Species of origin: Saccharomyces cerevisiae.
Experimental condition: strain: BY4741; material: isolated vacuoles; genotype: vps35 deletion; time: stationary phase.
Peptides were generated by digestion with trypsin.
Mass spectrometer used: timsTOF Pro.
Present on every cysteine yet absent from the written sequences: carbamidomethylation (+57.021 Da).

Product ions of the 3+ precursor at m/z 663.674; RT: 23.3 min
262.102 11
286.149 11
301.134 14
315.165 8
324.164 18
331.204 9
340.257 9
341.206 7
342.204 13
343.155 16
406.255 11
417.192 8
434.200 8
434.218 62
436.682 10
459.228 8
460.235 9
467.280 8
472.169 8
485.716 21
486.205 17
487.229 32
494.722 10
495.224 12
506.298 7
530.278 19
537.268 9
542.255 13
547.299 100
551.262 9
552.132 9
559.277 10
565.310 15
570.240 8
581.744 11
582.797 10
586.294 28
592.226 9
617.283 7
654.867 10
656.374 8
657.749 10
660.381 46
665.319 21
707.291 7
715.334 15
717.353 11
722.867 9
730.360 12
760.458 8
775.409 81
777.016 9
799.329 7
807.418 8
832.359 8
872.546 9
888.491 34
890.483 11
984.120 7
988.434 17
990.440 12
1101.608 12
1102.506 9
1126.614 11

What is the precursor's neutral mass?
1988.000 Da; that is (m/z − 1.00728) times 3.

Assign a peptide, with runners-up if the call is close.
VSHYVEESGLLDILMQR
Estimated probability: 99%

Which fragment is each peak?
434.218 -> y3; 547.299 -> y4; 660.381 -> y5; 775.409 -> y6; 888.491 -> y7; 324.164 -> b3; 487.229 -> b4; 586.294 -> b5; 715.334 -> b6; 988.434 -> b9; 494.722 -> b9^2; 551.262 -> b10^2; 665.319 -> b12^2; 286.149 -> y2-NH3; 417.192 -> y3-NH3; 530.278 -> y4-NH3; 485.716 -> b9-H2O^2; 542.255 -> b10-H2O^2; 495.224 -> b9^2 M+1

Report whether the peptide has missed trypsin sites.
Zero.

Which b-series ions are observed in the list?
b3, b4, b5, b6, b9, b10 and b12.

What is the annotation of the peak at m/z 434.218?
The ion at m/z 434.218 is y3, corresponding to the last 3 residues (MQR), charge 1+.